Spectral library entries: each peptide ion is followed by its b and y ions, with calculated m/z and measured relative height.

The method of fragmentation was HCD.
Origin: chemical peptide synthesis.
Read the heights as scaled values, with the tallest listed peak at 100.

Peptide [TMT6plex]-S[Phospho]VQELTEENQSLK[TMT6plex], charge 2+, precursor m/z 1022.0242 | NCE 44
mz 376.276 intens 100 "y1"
mz 397.169 intens 29 "b1"
mz 489.360 intens 32 "y2"
mz 576.392 intens 32 "y3"
mz 624.296 intens 7 "b3"
mz 704.450 intens 9 "y4"
mz 753.338 intens 5 "b4"
mz 818.493 intens 7 "y5"
mz 947.536 intens 6 "y6"
mz 1076.578 intens 3 "y7"
mz 1177.626 intens 4 "y8"

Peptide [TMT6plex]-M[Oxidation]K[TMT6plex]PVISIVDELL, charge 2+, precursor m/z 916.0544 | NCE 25
mz 245.186 intens 3 "y2"
mz 377.206 intens 2 "b1"
mz 489.255 intens 1 "y4"
mz 565.854 intens 8 "b6++"
mz 622.396 intens 19 "b7++"
mz 671.930 intens 28 "b8++"
mz 729.444 intens 42 "b9++"
mz 734.464 intens 4 "b2"
mz 793.965 intens 100 "b10++"
mz 850.507 intens 78 "b11++"
mz 901.524 intens 1 "y8"
mz 930.585 intens 2 "b4"
mz 1043.669 intens 4 "b5"
mz 1097.645 intens 1 "y10"
mz 1130.701 intens 2 "b6"
mz 1243.785 intens 2 "b7"
mz 1342.853 intens 2 "b8"

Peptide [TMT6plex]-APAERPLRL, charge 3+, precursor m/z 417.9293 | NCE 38
mz 132.102 intens 4 "y1"
mz 249.674 intens 6 "y4++"
mz 288.203 intens 9 "y2"
mz 301.207 intens 100 "b1"
mz 327.724 intens 7 "y5++"
mz 377.724 intens 22 "b5++"
mz 392.245 intens 2 "y6++"
mz 398.260 intens 12 "b2"
mz 401.287 intens 9 "y3"
mz 426.250 intens 6 "b6++"
mz 427.764 intens 1 "y7++"
mz 469.297 intens 68 "b3"
mz 476.290 intens 12 "y8++"
mz 482.793 intens 11 "b7++"
mz 498.340 intens 45 "y4"
mz 598.340 intens 14 "b4"

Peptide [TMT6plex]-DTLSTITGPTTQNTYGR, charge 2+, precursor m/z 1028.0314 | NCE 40
mz 175.119 intens 27 "y1"
mz 232.140 intens 10 "y2"
mz 345.197 intens 100 "b1"
mz 395.204 intens 16 "y3"
mz 446.245 intens 81 "b2"
mz 496.251 intens 15 "y4"
mz 559.329 intens 48 "b3"
mz 610.294 intens 12 "y5"
mz 646.361 intens 51 "b4"
mz 738.353 intens 8 "y6"
mz 747.409 intens 57 "b5"
mz 839.401 intens 12 "y7"
mz 860.493 intens 19 "b6"
mz 961.540 intens 17 "b7"
mz 1018.562 intens 15 "b8"
mz 1037.501 intens 11 "y9"
mz 1094.522 intens 24 "y10"
mz 1195.570 intens 15 "y11"
mz 1308.654 intens 5 "y12"
mz 1496.734 intens 6 "y14"

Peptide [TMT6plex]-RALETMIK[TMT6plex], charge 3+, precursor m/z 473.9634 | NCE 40
mz 193.639 intens 14 "b1++"
mz 229.158 intens 6 "b2++"
mz 285.700 intens 6 "b3++"
mz 350.221 intens 20 "b4++"
mz 376.276 intens 100 "y1"
mz 386.271 intens 10 "b1"
mz 400.745 intens 13 "b5++"
mz 466.265 intens 9 "b6++"
mz 489.360 intens 45 "y2"
mz 522.807 intens 3 "b7++"
mz 570.393 intens 2 "b3"
mz 620.400 intens 15 "y3"
mz 699.435 intens 11 "b4"
mz 721.448 intens 13 "y4"
mz 800.483 intens 9 "b5"
mz 850.491 intens 4 "y5"
mz 931.523 intens 11 "b6"

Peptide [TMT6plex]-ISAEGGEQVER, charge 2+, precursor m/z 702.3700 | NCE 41
mz 175.119 intens 100 "y1"
mz 304.162 intens 10 "y2"
mz 343.254 intens 46 "b1"
mz 403.230 intens 9 "y3"
mz 430.286 intens 29 "b2"
mz 501.323 intens 24 "b3"
mz 531.289 intens 29 "y4"
mz 630.366 intens 37 "b4"
mz 660.331 intens 2 "y5"
mz 687.387 intens 20 "b5"
mz 717.353 intens 5 "y6"
mz 744.409 intens 38 "b6"
mz 774.374 intens 44 "y7"
mz 873.452 intens 47 "b7"
mz 903.417 intens 11 "y8"
mz 974.454 intens 14 "y9"
mz 1001.510 intens 32 "b8"
mz 1061.486 intens 53 "y10"
mz 1100.578 intens 4 "b9"

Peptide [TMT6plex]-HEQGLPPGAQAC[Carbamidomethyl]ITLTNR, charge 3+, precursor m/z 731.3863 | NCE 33
mz 289.162 intens 2 "y2"
mz 312.669 intens 6 "b3++"
mz 341.180 intens 37 "b4++"
mz 367.229 intens 7 "b1"
mz 390.210 intens 6 "y3"
mz 397.722 intens 17 "b5++"
mz 446.248 intens 6 "b6++"
mz 496.272 intens 7 "b2"
mz 503.294 intens 6 "y4"
mz 523.285 intens 5 "b8++"
mz 558.804 intens 2 "b9++"
mz 604.341 intens 18 "y5"
mz 622.833 intens 4 "b10++"
mz 624.330 intens 6 "b3"
mz 651.335 intens 15 "y12++"
mz 658.351 intens 4 "b11++"
mz 681.352 intens 36 "b4"
mz 699.862 intens 97 "y13++"
mz 717.425 intens 11 "y6"
mz 738.367 intens 1 "b12++"
mz 794.436 intens 100 "b5"
mz 877.456 intens 14 "y7"
mz 891.489 intens 2 "b6"
mz 948.493 intens 14 "y8"
mz 1045.563 intens 1 "b8"
mz 1076.552 intens 6 "y9"
mz 1116.600 intens 3 "b9"
mz 1147.589 intens 2 "y10"
mz 1204.610 intens 4 "y11"
mz 1301.663 intens 9 "y12"
mz 1398.716 intens 3 "y13"

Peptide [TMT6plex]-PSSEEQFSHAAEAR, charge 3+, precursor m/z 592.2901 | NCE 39
mz 175.119 intens 34 "y1"
mz 246.156 intens 80 "y2"
mz 327.670 intens 41 "y6++"
mz 371.186 intens 16 "y7++"
mz 375.199 intens 9 "y3"
mz 414.255 intens 16 "b2"
mz 444.720 intens 6 "y8++"
mz 446.236 intens 46 "y4"
mz 501.287 intens 26 "b3"
mz 517.273 intens 100 "y5"
mz 573.270 intens 1 "y10++"
mz 629.799 intens 6 "b9++"
mz 630.330 intens 72 "b4"
mz 654.332 intens 51 "y6"
mz 665.317 intens 6 "b10++"
mz 700.836 intens 5 "b11++"
mz 741.364 intens 55 "y7"
mz 759.372 intens 59 "b5"
mz 765.357 intens 6 "b12++"
mz 887.431 intens 45 "b6"
mz 888.432 intens 41 "y8"
mz 1016.491 intens 5 "y9"
mz 1034.499 intens 11 "b7"
mz 1121.531 intens 12 "b8"
mz 1145.533 intens 2 "y10"
mz 1361.608 intens 1 "y12"
mz 1448.640 intens 1 "y13"

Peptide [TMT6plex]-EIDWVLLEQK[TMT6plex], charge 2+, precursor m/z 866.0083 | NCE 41
mz 359.213 intens 49 "b1"
mz 376.276 intens 20 "y1"
mz 472.297 intens 14 "b2"
mz 504.334 intens 20 "y2"
mz 587.324 intens 100 "b3"
mz 633.377 intens 15 "y3"
mz 746.461 intens 14 "y4"
mz 773.403 intens 38 "b4"
mz 859.545 intens 14 "y5"
mz 872.472 intens 30 "b5"
mz 958.613 intens 5 "y6"
mz 985.556 intens 16 "b6"
mz 1098.640 intens 4 "b7"
mz 1144.693 intens 4 "y7"
mz 1227.682 intens 2 "b8"
mz 1259.720 intens 2 "y8"

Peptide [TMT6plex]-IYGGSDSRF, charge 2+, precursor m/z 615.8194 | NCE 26
mz 166.086 intens 1 "y1"
mz 343.254 intens 11 "b1"
mz 409.219 intens 87 "y3"
mz 506.318 intens 5 "b2"
mz 533.280 intens 13 "b8++"
mz 563.339 intens 2 "b3"
mz 620.361 intens 2 "b4"
mz 668.300 intens 1 "y6"
mz 707.393 intens 3 "b5"
mz 725.321 intens 4 "y7"
mz 822.419 intens 100 "b6"
mz 888.385 intens 16 "y8"
mz 909.452 intens 2 "b7"

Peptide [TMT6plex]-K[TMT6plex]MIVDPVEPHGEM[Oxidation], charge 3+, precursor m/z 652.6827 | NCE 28
mz 166.053 intens 10 "y1"
mz 294.218 intens 2 "b1++"
mz 295.096 intens 1 "y2"
mz 352.117 intens 9 "y3"
mz 359.738 intens 3 "b2++"
mz 416.280 intens 11 "b3++"
mz 456.200 intens 2 "y8++"
mz 465.814 intens 8 "b4++"
mz 489.176 intens 3 "y4"
mz 523.328 intens 100 "b5++"
mz 571.854 intens 6 "b6++"
mz 586.229 intens 33 "y5"
mz 621.388 intens 16 "b7++"
mz 685.910 intens 71 "b8++"
mz 715.272 intens 1 "y6"
mz 734.436 intens 5 "b9++"
mz 802.965 intens 7 "b10++"
mz 911.393 intens 11 "y8"
mz 1026.420 intens 1 "y9"
mz 1045.648 intens 3 "b5"
mz 1125.488 intens 1 "y10"

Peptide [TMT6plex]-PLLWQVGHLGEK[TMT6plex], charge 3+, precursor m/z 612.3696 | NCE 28
mz 376.276 intens 13 "y1"
mz 406.745 intens 31 "y5++"
mz 435.256 intens 18 "y6++"
mz 440.307 intens 3 "b2"
mz 484.790 intens 13 "y7++"
mz 505.318 intens 8 "y2"
mz 553.391 intens 13 "b3"
mz 562.340 intens 100 "y3"
mz 580.843 intens 96 "b8++"
mz 637.385 intens 72 "b9++"
mz 641.859 intens 3 "y9++"
mz 665.895 intens 14 "b10++"
mz 675.424 intens 46 "y4"
mz 698.401 intens 3 "y10++"
mz 730.417 intens 9 "b11++"
mz 739.470 intens 6 "b4"
mz 812.483 intens 5 "y5"
mz 867.529 intens 12 "b5"
mz 869.504 intens 15 "y6"
mz 966.597 intens 10 "b6"
mz 968.573 intens 4 "y7"
mz 1023.619 intens 19 "b7"

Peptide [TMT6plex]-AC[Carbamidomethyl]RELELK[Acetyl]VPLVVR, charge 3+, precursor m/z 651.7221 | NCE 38
mz 175.119 intens 71 "y1"
mz 274.187 intens 7 "y2"
mz 292.200 intens 14 "y5++"
mz 301.207 intens 4 "b1"
mz 309.173 intens 10 "b3++"
mz 373.256 intens 8 "y3"
mz 373.694 intens 10 "b4++"
mz 430.237 intens 4 "b5++"
mz 461.238 intens 3 "b2"
mz 486.340 intens 7 "y4"
mz 494.758 intens 34 "b6++"
mz 551.300 intens 9 "b7++"
mz 583.393 intens 92 "y5"
mz 636.353 intens 100 "b8++"
mz 682.461 intens 27 "y6"
mz 685.887 intens 81 "b9++"
mz 734.413 intens 11 "b10++"
mz 746.964 intens 2 "y12++"
mz 790.955 intens 26 "b11++"
mz 826.979 intens 5 "y13++"
mz 840.489 intens 12 "b12++"
mz 852.567 intens 16 "y7"
mz 890.024 intens 7 "b13++"
mz 965.651 intens 14 "y8"
mz 988.508 intens 3 "b6"
mz 1094.693 intens 4 "y9"
mz 1101.592 intens 12 "b7"
mz 1207.777 intens 4 "y10"
mz 1271.698 intens 3 "b8"
mz 1336.820 intens 2 "y11"
mz 1370.766 intens 5 "b9"